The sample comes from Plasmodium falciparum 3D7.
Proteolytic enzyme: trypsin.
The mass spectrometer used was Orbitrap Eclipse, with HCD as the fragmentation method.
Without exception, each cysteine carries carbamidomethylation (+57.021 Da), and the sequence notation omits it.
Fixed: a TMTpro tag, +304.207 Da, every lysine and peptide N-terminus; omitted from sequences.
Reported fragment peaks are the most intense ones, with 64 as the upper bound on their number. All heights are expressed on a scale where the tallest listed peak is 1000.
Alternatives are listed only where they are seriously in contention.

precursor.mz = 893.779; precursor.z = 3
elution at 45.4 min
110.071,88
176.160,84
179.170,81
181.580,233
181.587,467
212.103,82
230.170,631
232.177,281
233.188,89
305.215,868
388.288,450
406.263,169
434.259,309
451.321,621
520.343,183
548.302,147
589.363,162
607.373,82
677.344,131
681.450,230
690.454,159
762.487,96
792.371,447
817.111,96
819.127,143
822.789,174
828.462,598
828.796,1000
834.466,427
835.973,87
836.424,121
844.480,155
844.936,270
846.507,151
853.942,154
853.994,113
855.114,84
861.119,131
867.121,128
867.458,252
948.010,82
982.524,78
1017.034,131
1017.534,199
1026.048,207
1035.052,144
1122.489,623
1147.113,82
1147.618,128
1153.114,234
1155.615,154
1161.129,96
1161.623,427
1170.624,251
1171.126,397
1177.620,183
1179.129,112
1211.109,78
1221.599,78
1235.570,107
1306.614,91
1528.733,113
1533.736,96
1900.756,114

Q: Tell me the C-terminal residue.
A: Lysine, K.

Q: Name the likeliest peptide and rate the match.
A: ENEDTNDIAKRS(+79.97)S(+79.97)K
P(correct): 98%
Not ruled out: none

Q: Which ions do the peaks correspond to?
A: cleaved tag = 305.215; b7 = 1122.489; y1 = 451.321; b4 = 792.371; b1 = 434.259; y12-H3PO4²⁺ = 1017.534; y2-H3PO4 = 520.343; a1 = 406.263; b2 = 548.302; b3 = 677.344; parent-H3PO4³⁺ = 861.119; b8 = 1235.570; b9 = 1306.614; b11²⁺ = 948.010; b12-H3PO4²⁺ = 982.524

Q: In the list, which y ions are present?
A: y1.

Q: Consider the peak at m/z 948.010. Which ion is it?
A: The annotation at m/z 948.010 is b11²⁺, which stands for the first 11 residues (ENEDTNDIAKR), charge 2+.

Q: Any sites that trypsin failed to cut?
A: 2, namely after K10 and R11.

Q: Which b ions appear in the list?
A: b1, b2, b3, b4, b7, b8, b9 and b11.